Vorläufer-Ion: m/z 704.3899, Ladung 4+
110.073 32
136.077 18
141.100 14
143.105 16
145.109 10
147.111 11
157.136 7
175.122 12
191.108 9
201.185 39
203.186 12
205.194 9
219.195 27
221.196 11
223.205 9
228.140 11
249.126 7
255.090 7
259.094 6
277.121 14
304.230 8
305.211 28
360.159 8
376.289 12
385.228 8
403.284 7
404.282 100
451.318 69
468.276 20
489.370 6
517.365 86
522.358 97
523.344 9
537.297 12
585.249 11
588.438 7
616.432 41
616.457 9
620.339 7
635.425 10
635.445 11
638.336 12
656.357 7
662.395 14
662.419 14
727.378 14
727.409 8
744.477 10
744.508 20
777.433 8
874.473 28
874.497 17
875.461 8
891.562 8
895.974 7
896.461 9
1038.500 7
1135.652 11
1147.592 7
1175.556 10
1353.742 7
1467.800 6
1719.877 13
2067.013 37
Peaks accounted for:
451.318	y1+
522.358	y2+
635.445	y3+
404.282	b1+
517.365	b2+
616.432	b3+
891.562	b5+
1135.652	b7+
1353.742	b9+
1467.800	b10+
1719.877	b12+
2067.013	b15+
376.289	a1+
489.370	a2+
588.438	a3+
249.126	int(FE-CO)
277.121	int(FE)
110.073	H immonium
305.211	cleaved tag
Top hit: [iTRAQ8plex]-VLVQFEDFANHN[Deamidated]AFELLAK[iTRAQ8plex]
Probability correct: 0.55
Other contenders: [iTRAQ8plex]-VLVQFEDFAN[Deamidated]HNAFELLAK[iTRAQ8plex] [0.20]; [iTRAQ8plex]-VLVQFEDFANHNAFELLAK[iTRAQ8plex] isolated at M+1 [0.15]
Neutral mass: 2813.530 Da

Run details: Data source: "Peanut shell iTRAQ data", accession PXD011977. Sample from Arachis hypogaea. Conditions of this sample: run type: fraction series; material: shell; extract: high-pH reversed-phase peptide fraction; itraq channels: mixed treatment conditions. Enzymatic digestion was performed using trypsin. Instrument: TripleTOF 5600.